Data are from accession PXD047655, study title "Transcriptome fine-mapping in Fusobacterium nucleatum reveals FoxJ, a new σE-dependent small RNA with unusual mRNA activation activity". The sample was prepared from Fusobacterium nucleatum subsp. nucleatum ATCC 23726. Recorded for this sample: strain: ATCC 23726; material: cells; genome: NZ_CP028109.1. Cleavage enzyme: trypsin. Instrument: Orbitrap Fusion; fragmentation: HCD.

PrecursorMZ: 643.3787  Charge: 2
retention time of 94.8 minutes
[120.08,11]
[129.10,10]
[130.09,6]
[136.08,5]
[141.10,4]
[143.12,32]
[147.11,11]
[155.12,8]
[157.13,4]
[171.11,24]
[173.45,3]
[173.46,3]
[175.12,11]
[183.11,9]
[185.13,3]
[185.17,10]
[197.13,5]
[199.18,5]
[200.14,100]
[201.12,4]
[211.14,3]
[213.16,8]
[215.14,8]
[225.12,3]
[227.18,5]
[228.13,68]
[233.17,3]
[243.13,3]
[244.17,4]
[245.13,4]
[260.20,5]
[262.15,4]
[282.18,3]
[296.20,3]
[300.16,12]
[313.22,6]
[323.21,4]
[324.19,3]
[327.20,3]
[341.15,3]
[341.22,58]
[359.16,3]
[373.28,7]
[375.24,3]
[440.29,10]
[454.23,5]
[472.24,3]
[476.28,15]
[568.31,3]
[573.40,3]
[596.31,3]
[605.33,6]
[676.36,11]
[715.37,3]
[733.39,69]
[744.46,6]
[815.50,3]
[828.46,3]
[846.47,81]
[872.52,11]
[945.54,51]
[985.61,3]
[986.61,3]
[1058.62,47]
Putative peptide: NILVIGAETLSR - 99%
Elemental formula: C56H100N16O18
Precursor mass error: +2.1 ppm
Backbone bonds with an ion: 10 of 11
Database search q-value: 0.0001
Protein: Beta-ketoacyl-[acyl-carrier-protein] synthase III (fabH, Q8RGX7)
Residues: 134-145
Precursor neutral mass: 1284.743 Da
Order not shown by the fragments: N1-I2
Fragment matches:
[120.08,11] = ?
[129.10,10] = ?
[130.09,6] = ?
[136.08,5] = ?
[141.10,4] = ?
[143.12,32] = IG-CO internal
[147.11,11] = ?
[155.12,8] = ?
[157.13,4] = ?
[171.11,24] = IG internal
[173.45,3] = ?
[173.46,3] = ?
[175.12,11] = y1+
[183.11,9] = LS-H2O internal
[185.13,3] = ?
[185.17,10] = LV-CO internal
[197.13,5] = TL-H2O internal
[199.18,5] = IL-CO internal
[200.14,100] = a2+
[201.12,4] = LS internal
[211.14,3] = ?
[213.16,8] = LV internal
[215.14,8] = TL internal
[225.12,3] = ?
[227.18,5] = IL internal
[228.13,68] = b2+
[233.17,3] = ?
[243.13,3] = ?
[244.17,4] = ?
[245.13,4] = y2-NH3+
[260.20,5] = ?
[262.15,4] = y2+
[282.18,3] = ?
[296.20,3] = ?
[300.16,12] = ?
[313.22,6] = a3+
[323.21,4] = b3-H2O+
[324.19,3] = b3-NH3+
[327.20,3] = ?
[341.15,3] = ?
[341.22,58] = b3+
[359.16,3] = GAET internal
[373.28,7] = ?
[375.24,3] = y3+
[440.29,10] = b4+
[454.23,5] = ?
[472.24,3] = ?
[476.28,15] = y4+
[568.31,3] = ?
[573.40,3] = ?
[596.31,3] = ?
[605.33,6] = y5+
[676.36,11] = y6+
[715.37,3] = y7-H2O+
[733.39,69] = y7+
[744.46,6] = ?
[815.50,3] = ?
[828.46,3] = y8-H2O+
[846.47,81] = y8+
[872.52,11] = ?
[945.54,51] = y9+
[985.61,3] = ?
[986.61,3] = ?
[1058.62,47] = y10+